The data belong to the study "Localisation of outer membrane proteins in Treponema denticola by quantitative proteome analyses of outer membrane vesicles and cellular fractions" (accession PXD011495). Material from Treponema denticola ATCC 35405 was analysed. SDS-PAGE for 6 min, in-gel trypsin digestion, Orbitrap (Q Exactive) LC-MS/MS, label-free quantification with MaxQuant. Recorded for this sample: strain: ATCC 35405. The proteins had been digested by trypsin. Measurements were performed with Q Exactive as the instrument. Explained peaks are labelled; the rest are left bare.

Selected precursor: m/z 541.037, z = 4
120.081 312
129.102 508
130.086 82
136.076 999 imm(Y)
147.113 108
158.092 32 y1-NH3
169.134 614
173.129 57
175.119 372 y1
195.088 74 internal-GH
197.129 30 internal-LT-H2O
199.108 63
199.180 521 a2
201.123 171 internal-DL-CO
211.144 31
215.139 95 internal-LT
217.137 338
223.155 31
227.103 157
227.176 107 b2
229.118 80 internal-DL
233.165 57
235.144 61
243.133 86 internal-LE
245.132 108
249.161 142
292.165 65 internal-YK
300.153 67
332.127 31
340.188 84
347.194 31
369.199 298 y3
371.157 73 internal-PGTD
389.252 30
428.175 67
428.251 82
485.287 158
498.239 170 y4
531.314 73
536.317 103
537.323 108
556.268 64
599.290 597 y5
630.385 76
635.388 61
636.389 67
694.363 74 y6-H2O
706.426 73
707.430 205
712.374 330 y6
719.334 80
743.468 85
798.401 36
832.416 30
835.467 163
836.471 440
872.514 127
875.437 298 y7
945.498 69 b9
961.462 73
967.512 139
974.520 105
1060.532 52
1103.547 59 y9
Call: LLYKGPGTDLEVYLTEGHR
Chance of being right: 99%
Modifications: none
Monoisotopic mass: 2160.1215 Da
Cleavages seen: 9 of 18
Residues whose order the peaks leave open: Y3-D9, E11-V12, G17-H18
Probably mixed in: LPEIVALAEK/2 at m/z 541.83, with y1 147.11, b2 211.14, b3 340.19, y3 347.19, y5 531.31, y6 630.39, y7 743.47, y8 872.51